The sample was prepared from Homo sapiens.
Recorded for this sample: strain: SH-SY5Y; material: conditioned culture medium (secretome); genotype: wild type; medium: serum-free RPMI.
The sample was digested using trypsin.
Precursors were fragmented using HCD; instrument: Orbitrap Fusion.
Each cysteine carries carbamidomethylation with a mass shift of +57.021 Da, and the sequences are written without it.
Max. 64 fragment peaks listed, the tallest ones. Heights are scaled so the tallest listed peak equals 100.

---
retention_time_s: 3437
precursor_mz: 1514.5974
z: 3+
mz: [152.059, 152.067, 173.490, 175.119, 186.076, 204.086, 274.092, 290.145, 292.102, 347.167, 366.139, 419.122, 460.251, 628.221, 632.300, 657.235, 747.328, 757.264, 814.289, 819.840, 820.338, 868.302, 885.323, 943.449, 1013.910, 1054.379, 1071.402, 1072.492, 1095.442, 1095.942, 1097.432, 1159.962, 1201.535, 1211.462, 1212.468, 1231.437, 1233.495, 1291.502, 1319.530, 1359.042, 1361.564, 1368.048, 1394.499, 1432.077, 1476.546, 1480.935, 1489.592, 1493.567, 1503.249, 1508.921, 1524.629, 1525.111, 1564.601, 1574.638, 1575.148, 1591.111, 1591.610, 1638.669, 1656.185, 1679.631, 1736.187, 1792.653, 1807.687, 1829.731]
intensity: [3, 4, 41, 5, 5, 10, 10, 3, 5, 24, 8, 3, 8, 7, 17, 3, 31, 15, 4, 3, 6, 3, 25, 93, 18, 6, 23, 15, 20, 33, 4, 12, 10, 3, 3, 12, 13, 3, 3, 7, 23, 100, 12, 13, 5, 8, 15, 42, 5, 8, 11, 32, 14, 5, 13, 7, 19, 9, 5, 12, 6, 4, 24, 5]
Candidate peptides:
- NPDGDEEGAWCYVADQPGDFEYCDLNYCEEPVDGDLGDR	0.99
Molecular formula: C191H265N49O75S3; Monoisotopic mass: 4540.7591 Da; Error: +2.5 ppm; Cleavages seen: 28 of 38; Organism: Bos taurus; Observed mass: 4540.770 Da
What each peak is: 175.12 y1, 290.15 y2, 347.17 y3, 460.25 y4, 632.30 y6, 747.33 y7, 943.45 y9, 1072.49 y10, 1201.54 y11, 1361.56 y12, 1524.63 y13, 1638.67 y14, 819.84 y14++, 1013.91 y17++, 1095.44 y18++, 1159.96 y19++, 1233.50 y20++, 1319.53 y22++, 1368.05 y23++, 1432.08 y24++, 1489.59 y25++, 1525.11 y26++, 1574.64 y27++, 1656.19 y28++, 1736.19 y29++, 628.22 b6, 757.26 b7, 814.29 b8, 885.32 b9, 1071.40 b10, 1231.44 b11, 1394.50 b12, 1493.57 b13, 1564.60 b14, 1679.63 b15, 1807.69 b16, 1359.04 y23-H2O++, 366.14 b4-H2O, 868.30 b9-NH3, 1054.38 b10-NH3, 1476.55 b13-NH3, 1508.92 precursor-NH3+++, 419.12 CEE internal, 1095.94 y18++ 13C, 1575.15 y27++ 13C